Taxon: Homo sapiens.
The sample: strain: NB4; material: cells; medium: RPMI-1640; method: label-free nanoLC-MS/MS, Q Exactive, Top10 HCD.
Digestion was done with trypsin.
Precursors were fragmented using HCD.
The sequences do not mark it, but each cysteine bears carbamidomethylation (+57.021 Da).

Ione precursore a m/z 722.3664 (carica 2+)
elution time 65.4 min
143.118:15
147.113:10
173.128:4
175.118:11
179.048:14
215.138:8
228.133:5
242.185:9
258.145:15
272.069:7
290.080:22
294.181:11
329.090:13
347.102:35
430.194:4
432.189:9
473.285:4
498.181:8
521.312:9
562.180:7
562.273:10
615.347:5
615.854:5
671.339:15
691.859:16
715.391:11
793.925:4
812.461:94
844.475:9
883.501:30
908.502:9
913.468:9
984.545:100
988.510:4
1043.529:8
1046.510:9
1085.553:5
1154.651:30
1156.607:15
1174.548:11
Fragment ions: y1 +R = 175.118; y4 +AQV = 473.285; y7 +PIE = 812.461; y8 +A = 883.501; y9 +T = 984.545; y11 +GI = 1154.651; b2 +CQ[+0.9840] = 290.080; b3 +G = 347.102; b2-H2O = 272.069; b3-H2O = 329.090; int. IT = 215.138; int. QV = 228.133
Call: CQ[+0.9840]GITAPIEAQVR
ID confidence: 99%
Theoretical neutral mass: 1442.7188 Da
Precursor mass error: -0.4 ppm
Intensity explained: 58%
Cleavages seen: 7 of 12
Protein: RNA-binding protein 5 (RBM5, P52756)
Residues: 766-778
Protein's organism: Homo sapiens
Precursor neutral mass: 1442.718 Da
Order not fixed by the main ion series: C1-Q2, P7-E9, A10-V12